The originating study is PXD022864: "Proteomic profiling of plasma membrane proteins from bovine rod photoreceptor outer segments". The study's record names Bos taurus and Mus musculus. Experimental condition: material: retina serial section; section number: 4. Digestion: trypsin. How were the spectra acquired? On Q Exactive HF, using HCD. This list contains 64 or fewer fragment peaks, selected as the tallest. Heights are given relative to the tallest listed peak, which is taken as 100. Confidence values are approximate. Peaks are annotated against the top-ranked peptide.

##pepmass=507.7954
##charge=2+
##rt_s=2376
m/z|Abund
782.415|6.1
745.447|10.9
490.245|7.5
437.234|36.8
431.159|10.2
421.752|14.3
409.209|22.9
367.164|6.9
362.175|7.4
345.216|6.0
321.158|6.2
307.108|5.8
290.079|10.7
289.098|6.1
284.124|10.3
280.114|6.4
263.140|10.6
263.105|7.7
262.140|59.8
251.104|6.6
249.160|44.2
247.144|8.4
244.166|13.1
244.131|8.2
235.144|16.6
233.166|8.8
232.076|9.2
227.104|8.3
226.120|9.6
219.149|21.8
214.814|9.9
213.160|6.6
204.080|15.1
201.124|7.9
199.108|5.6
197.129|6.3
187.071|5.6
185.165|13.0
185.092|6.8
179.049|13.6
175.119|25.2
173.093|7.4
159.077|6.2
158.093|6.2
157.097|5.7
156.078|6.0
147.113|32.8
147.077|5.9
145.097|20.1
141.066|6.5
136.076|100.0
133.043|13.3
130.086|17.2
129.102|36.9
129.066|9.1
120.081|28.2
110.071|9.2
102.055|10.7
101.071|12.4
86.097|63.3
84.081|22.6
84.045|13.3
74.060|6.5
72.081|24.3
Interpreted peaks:
immonium V: 72.08
a(1): 74.06
immonium K-NH3: 84.08
immonium L/I: 86.10
y(1)-H2O: 129.10
y(1)-NH3: 130.09
a(2): 145.10
y(1): 147.11
b(2): 173.09
y(2): 244.17
y(3): 345.22
y(8)++: 421.75
y(7): 745.45
Peptide call: TAPSTLVTPK [favoured]